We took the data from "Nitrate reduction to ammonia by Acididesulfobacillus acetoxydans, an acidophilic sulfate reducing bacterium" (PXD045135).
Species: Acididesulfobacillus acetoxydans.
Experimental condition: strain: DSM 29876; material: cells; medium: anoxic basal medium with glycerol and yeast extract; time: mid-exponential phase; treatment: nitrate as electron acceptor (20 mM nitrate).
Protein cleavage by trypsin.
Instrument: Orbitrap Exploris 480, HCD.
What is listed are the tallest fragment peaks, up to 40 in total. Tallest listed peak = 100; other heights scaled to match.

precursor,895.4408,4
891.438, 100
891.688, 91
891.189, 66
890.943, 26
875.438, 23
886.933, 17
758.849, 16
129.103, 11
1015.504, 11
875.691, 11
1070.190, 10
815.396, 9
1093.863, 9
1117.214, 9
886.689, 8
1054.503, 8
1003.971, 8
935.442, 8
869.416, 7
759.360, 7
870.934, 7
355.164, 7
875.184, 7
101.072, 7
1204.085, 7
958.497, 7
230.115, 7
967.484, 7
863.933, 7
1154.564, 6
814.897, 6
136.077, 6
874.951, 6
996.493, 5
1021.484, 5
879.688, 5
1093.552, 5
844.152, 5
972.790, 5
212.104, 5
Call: QTAAYGHFGRTDLDLPWEM[Oxidation]TDKAEALKEQAGL (0.60)
Measured neutral mass: 3577.734 Da
Ions assigned:
precursor-NH3++++ isotope	891.438
precursor-NH3++++ 2nd isotope	891.688
precursor-NH3++++	891.189
precursor-H2O++++	890.943
b14-NH3++	758.849
y27+++	1015.504
b15-NH3++	815.396
y30+++	1117.214
b4-NH3+	355.164
a1+	101.072
b2+	230.115
b15-H2O++	814.897
Y immonium	136.077
y26+++	996.493
b27+++	1021.484
y29+++	1093.552
b2-H2O+	212.104